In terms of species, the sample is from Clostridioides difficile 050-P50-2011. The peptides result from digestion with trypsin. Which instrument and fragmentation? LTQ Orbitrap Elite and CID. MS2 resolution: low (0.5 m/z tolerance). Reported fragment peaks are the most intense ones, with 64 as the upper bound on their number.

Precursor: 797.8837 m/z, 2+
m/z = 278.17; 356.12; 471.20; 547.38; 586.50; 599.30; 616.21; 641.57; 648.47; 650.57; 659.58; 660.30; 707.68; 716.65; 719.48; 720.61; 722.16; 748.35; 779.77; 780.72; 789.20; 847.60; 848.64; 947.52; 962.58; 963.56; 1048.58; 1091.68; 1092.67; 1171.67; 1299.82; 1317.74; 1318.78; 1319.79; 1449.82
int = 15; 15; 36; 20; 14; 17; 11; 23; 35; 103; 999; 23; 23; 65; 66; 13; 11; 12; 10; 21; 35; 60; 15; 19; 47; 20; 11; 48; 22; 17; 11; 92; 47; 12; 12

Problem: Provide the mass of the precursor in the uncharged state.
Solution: Applying (m/z − 1.00728) × 2 yields 1593.753 Da.

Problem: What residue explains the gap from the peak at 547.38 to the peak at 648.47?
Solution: Peak-to-peak difference 101.09; matches threonine (T), residue mass 101.05.

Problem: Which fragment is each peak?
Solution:
| m/z | ion |
|---|---|
| 547.38 | y5 |
| 648.47 | y6 +T |
| 719.48 | y7 +A |
| 847.60 | y8 +K |
| 962.58 | y9 +D |
| 1091.68 | y10 +E |
| 1317.74 | y12 +PE |
| 659.58 | y12^2 |
| 716.65 | y13^2 +N |
| 278.17 | b2 +YN |
| 748.35 | b6 |
| 947.52 | b8 +KA |
| 1048.58 | b9 +T |
| 660.30 | b12^2 +GTL |
| 650.57 | y12-H2O^2 |
| 789.20 | p-H2O^2 |
| 720.61 | y7 isotope |
| 848.64 | y8 isotope |
| 963.56 | y9 isotope |
| 1092.67 | y10 isotope |
| 1318.78 | y12 isotope |

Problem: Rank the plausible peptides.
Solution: YNPEEDKATGTLEK - firm, 99%

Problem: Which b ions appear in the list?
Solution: b2, b6, b8, b9 and b12.

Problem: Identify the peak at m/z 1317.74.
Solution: m/z 1317.74, ion y12, the last 12 residues (PEEDKATGTLEK), charge 1+.

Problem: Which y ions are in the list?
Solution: y5, y6, y7, y8, y9, y10, y12 and y13.

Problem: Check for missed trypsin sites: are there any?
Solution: Count: 1. Location: after K7.